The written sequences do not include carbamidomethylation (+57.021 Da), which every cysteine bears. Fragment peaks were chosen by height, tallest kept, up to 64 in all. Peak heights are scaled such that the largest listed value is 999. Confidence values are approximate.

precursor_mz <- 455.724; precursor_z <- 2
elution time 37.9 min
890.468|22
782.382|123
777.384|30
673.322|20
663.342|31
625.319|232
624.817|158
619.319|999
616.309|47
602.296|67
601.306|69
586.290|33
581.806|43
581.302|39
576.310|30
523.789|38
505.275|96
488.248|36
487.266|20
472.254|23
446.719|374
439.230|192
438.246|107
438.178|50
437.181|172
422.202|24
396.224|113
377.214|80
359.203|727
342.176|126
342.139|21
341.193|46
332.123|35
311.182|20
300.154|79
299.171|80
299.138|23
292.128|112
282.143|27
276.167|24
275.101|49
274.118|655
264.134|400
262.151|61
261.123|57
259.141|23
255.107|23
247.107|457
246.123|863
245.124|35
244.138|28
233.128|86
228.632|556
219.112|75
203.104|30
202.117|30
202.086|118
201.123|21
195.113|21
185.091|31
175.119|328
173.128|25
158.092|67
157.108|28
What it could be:
#1 QYYPPSR [firm]
Theoretical neutral mass: 909.4345 Da
Intensity explained: 64%
Bond coverage: 6 of 6
Protein match: Uncharacterized protein (HW564_09850, A0A850LHH2)
Position in protein: 8-14
Neutral mass: 909.433 Da
Peak labels:
mz,ion
619.319,y5
359.203,y3
274.118,b2-H2O
228.632,y4^2
264.134,a2
446.719,precursor-H2O^2
175.119,y1
439.230,y4-NH3
437.181,b3-H2O
342.176,y3-NH3
782.382,y6
292.128,b2
438.246,y4-H2O
233.128,internal YP-CO
601.306,y5-H2O
602.296,y5-NH3
158.092,y1-NH3
262.151,y2
261.123,internal YP
275.101,b2-NH3
341.193,y3-H2O
245.124,y2-NH3
185.091,internal PS
157.108,y1-H2O
244.138,y2-H2O
282.143,internal PPS
195.113,internal PP
Probable co-eluting peptide: LSDRLNSAQTTR, 3+, precursor 454.58. Ions: b2 201.123, y2 276.167, y3 377.214, b4 472.254, y4 505.275, y5 576.310, y6 663.342, y7 777.384, y8 890.468

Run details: The study covers Alteromonas macleodii and Ruegeria pomeroyi DSS-3. Recorded for this sample: strain: DSS-3; material: cells; medium: glucose + acetate. Digestion was done with trypsin. Instrument | Orbitrap Fusion.